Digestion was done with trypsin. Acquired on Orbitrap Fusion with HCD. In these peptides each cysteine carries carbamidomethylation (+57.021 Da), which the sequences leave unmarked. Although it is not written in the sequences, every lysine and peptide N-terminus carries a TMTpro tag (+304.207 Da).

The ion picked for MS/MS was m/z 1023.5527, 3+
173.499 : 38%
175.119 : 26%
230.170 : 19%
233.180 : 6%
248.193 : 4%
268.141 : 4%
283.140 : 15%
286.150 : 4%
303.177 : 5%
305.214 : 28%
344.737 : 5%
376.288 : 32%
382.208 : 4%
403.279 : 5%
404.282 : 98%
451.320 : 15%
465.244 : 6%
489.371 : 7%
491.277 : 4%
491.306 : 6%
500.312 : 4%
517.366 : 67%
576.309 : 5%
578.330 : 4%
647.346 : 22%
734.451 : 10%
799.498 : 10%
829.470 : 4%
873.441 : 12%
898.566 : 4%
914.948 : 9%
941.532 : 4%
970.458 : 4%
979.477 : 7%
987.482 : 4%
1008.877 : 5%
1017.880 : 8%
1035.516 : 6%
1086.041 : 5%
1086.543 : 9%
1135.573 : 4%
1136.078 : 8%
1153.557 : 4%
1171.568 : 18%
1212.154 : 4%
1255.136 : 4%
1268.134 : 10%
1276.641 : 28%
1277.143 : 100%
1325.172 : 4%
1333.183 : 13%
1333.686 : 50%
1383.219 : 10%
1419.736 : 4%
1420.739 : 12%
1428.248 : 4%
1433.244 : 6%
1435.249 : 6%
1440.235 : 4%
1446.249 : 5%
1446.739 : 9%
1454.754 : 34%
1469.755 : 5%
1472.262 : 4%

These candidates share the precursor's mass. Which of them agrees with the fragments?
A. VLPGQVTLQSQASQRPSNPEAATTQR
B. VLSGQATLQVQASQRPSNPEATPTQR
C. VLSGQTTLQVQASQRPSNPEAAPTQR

Final answer: A, VLPGQVTLQSQASQRPSNPEAATTQR. In terms of matched b and y ions, the counts are 17 for A, 6 for B and 6 for C.

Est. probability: 99%
Ion assignments: 404.282 is b1; 517.366 is b2; 376.288 is a1; 1276.641 is y24^2; 305.214 is cleaved tag; 175.119 is y1; 647.346 is y6; 1171.568 is y11; 283.140 is int. PGQ; 1333.183 is y25^2; 873.441 is y8; 799.498 is b5; 1268.134 is y24-NH3^2; 914.948 is y17^2; 1086.543 is y20^2 isotope; 1017.880 is precursor-NH3^3; 1136.078 is y21^2 isotope; 489.371 is a2; 1035.516 is y19^2; 576.309 is y5; 1086.041 is y20^2; 303.177 is y2; 286.150 is y2-NH3; 1135.573 is y21^2; 987.482 is y9; 970.458 is y9-NH3; 1153.557 is y11-H2O; 898.566 is b6; 382.208 is int. PGQV